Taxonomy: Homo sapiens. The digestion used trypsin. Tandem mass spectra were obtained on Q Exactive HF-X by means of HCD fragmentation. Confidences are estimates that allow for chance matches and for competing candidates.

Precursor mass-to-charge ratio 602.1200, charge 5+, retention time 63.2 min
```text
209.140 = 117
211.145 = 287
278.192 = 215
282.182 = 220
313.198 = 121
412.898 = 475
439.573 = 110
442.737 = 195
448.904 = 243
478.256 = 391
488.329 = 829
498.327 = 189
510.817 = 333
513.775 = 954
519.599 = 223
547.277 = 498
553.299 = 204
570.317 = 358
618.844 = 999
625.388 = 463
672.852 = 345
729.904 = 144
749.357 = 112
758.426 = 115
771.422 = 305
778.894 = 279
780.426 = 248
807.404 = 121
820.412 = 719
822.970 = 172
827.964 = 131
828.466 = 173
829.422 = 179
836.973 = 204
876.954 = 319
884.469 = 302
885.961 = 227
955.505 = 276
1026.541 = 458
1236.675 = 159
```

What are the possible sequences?
HVVR(+6)PPPR(+6)S(ph)PEPDTLPLAAGSDHPLPR(+6)
Match probability: 99%
Alternatives: -

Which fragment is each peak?
- 209.140: a2
- 211.145: internal-LP
- 278.192: y2
- 282.182: internal-PLA
- 313.198: y5^2
- 412.898: y12^3
- 442.737: y8^2
- 448.904: b11^3
- 478.256: y9^2
- 488.329: y4
- 498.327: b4
- 510.817: b9-H3PO4^2
- 513.775: y10^2
- 519.599: b13^3
- 570.317: y11^2
- 618.844: y12^2
- 625.388: y5
- 672.852: b11^2
- 729.904: b13-H3PO4^2
- 778.894: b13^2
- 780.426: b14-H3PO4^2
- 820.412: b14-H2O^2
- 829.422: b14^2
- 836.973: b15-H3PO4^2
- 876.954: b15-H2O^2
- 884.469: y8
- 885.961: b15^2
- 955.505: y9
- 1026.541: y10
- 1236.675: y12

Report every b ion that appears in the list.
b4, b11, b13, b14 and b15.